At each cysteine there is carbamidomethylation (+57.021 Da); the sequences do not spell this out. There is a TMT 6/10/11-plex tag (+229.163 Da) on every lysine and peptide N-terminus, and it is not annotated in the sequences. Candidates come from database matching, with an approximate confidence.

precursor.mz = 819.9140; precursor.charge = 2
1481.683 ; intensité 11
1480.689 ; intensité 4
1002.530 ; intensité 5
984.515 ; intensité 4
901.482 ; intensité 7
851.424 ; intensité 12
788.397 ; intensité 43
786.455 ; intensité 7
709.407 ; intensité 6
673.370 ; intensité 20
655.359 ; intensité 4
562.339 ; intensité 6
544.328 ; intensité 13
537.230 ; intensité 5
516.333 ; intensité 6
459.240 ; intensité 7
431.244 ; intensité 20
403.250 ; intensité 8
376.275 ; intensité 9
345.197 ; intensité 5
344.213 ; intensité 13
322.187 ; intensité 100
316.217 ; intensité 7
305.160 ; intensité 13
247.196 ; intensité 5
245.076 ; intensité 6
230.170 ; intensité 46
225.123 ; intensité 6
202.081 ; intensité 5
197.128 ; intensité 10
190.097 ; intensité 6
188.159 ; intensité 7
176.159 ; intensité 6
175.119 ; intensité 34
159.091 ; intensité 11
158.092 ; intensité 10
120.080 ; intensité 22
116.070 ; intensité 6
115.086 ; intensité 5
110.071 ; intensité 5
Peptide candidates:
  NSLEDLTAEDFR - 0.99
Chemical formula: C67[13C]4H112N17[15N]O26
Theoretical neutral mass: 1637.8100 Da
Explained intensity: 75%
What each peak is:
175.119: y1+
322.187: y2+
851.424: y7+
344.213: b1+
431.244: b2+
544.328: b3+
673.370: b4+
788.397: b5+
901.482: b6+
1002.530: b7+
158.092: y1-NH3+
305.160: y2-NH3+
655.359: b4-H2O+
984.515: b7-H2O+
316.217: a1+
403.250: a2+
516.333: a3+
245.076: internal ED
120.080: Imm-F
230.170: whole tag

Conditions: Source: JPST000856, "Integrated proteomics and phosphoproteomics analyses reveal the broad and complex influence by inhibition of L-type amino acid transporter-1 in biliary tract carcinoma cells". Species sampled: Homo sapiens. Sample details: strain: KKU-100; material: biliary tract cancer cells; extract: whole proteome. Enzyme used for proteolysis: trypsin. Source instrument: Q Exactive.